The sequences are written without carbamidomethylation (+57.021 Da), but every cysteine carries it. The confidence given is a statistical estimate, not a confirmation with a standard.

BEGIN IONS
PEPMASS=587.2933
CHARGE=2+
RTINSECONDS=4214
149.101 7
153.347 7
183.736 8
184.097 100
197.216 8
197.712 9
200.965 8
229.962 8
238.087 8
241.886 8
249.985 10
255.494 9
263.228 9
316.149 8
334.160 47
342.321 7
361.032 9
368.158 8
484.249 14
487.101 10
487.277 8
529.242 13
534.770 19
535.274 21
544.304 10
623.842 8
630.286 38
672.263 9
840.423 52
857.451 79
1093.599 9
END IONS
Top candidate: YVHETPLK(+100.02)S
Match confidence: 90%
Runners-up: none
PTMs: succinylation on K8
Calculated mass: 1172.5714 Da
Bonds covered: 4 of 8
Protein: Probable 2-methylcitrate dehydratase (PDH1, Q12428)
Protein positions: 47-55
Organism: Saccharomyces cerevisiae
Specificity: one end was not made by the enzyme
Annotation:
840.42 → b7
334.16 → y2
630.29 → b5
535.27 → b8 2+ M+1
534.77 → b8 2+
529.24 → b4
544.30 → y4
316.15 → y2-H2O
368.16 → int(HET)

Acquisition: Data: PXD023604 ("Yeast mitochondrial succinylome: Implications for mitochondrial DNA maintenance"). Sample: Saccharomyces cerevisiae. Experimental condition: material: mitochondria (mitoplasts); genotype: wild type; extract: anti-succinyllysine enrichment. The peptides come from proteins digested with trypsin. Spectra were acquired by HCD fragmentation; the instrument was LTQ Orbitrap Elite.